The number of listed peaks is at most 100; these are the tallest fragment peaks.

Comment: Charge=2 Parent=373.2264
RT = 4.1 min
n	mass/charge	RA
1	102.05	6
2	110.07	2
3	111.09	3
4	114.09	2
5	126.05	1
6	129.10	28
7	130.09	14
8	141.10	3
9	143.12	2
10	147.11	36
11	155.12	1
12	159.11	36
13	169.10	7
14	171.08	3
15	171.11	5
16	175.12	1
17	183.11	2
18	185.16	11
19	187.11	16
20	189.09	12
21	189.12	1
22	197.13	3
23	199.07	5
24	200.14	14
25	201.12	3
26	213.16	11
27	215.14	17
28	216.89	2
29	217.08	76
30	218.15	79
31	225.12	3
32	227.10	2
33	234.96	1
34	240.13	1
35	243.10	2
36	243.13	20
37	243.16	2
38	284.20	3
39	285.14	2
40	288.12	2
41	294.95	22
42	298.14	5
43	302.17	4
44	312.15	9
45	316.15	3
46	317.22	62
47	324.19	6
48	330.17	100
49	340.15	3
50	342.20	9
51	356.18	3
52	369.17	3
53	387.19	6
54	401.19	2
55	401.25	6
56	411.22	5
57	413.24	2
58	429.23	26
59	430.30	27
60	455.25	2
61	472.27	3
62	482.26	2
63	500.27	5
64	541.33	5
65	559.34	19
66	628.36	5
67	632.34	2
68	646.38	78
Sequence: VSEIVAK (confidence 0.99)
Matched intensity: 89%
Bond coverage: 6 of 6
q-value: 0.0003
Neutral mass: 744.438 Da
Order not shown by the fragments: none
Fragment assignments:
330.17: internal SEI
218.15: y(2)+
646.38: y(6)+
217.08: internal SE
317.22: y(3)+
147.11: y(1)+
159.11: a(2)+
129.10: y(1)-H2O+
430.30: y(4)+
429.23: b(4)+
243.13: internal EI
559.34: y(5)+
215.14: internal EI-CO
187.11: b(2)+
130.09: y(1)-NH3+
200.14: y(2)-H2O+
189.09: internal SE-CO
213.16: internal IV
185.16: internal IV-CO
342.20: internal EIV
312.15: internal SEI-H2O
169.10: b(2)-H2O+
102.05: immonium E
324.19: internal EIV-H2O
298.14: b(3)-H2O+
541.33: y(5)-H2O+
628.36: y(6)-H2O+
199.07: internal SE-H2O
171.11: internal VA
411.22: b(4)-H2O+
284.20: internal IVA
225.12: internal EI-H2O
316.15: b(3)+
201.12: y(2)-NH3+
413.24: internal EIVA
143.12: internal VA-CO

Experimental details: Recorded for this sample: material: cells. The peptides come from proteins digested with trypsin. The mass spectrometer was Orbitrap Fusion Lumos.